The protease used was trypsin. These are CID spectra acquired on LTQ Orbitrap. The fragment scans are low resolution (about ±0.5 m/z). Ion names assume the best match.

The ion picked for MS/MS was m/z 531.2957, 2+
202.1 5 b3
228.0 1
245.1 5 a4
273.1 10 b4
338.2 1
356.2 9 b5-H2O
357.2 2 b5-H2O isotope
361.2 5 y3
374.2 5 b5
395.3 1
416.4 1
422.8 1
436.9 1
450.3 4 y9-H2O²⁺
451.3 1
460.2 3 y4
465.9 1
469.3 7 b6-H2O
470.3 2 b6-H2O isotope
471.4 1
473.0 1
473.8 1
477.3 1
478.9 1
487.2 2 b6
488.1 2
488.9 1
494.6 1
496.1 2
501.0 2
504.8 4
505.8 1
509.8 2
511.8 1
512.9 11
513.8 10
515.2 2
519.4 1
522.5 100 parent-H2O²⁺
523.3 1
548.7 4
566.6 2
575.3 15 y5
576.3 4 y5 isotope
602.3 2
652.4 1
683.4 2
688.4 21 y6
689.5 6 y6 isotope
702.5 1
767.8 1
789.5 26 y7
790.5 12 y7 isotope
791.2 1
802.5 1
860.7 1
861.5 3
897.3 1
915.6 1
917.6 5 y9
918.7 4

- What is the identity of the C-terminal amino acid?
  K = lysine.

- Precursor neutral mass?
  With 1.00728 as the proton mass, (m/z − 1.00728) × 2 = 1060.577 Da.

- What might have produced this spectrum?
  SGGATIDVTLK - 0.99

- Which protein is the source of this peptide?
  Filamin repeat domain containing protein (ACA1_336130, L8H1N2), residues 737 to 747.

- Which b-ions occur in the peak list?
  b3, b4, b5 and b6.